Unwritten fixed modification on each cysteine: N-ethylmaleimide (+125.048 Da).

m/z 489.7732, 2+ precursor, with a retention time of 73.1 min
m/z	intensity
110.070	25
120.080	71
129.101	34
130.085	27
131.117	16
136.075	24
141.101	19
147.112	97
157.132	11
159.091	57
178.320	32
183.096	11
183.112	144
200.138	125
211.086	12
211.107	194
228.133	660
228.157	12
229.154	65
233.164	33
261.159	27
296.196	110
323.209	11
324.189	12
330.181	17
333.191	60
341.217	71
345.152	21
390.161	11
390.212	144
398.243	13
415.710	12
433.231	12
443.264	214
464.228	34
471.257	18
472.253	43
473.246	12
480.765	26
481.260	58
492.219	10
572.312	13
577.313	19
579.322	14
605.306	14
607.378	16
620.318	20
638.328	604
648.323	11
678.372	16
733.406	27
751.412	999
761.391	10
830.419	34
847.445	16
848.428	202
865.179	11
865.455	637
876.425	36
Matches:
#1 LNLFTGWK | very strong, 99%
Modifications: none
Elemental formula: C48H71N11O11
Calculated monoisotopic mass: 977.5335 Da
Mass error: -1.6 ppm
Intensity explained: 81%
Bonds covered: 6 of 7
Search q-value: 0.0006
Measured neutral mass: 977.532 Da
Fragment assignments:
120.08	Imm-F
129.10	y1-H2O
130.09	y1-NH3
147.11	y1
159.09	Imm-W
200.14	a2
211.11	b2-NH3
228.13	b2
233.16	internal LF-CO
261.16	internal LF
323.21	b3-H2O
324.19	b3-NH3
333.19	y2
341.22	b3
345.15	internal TGW
390.21	y3
433.23	y7++
471.26	b4-NH3
473.25	y4-H2O
480.77	prec-H2O++
481.26	prec-NH3++
492.22	internal FTGW
572.31	b5-NH3
620.32	y5-H2O
638.33	y5
733.41	y6-H2O
751.41	y6
847.45	y7-H2O
848.43	y7-NH3
865.46	y7

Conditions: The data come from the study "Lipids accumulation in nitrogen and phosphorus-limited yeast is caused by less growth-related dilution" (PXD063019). Species in the dataset: Yarrowia lipolytica and Rhodotorula toruloides. The proteins had been digested by trypsin. Fragmentation by HCD.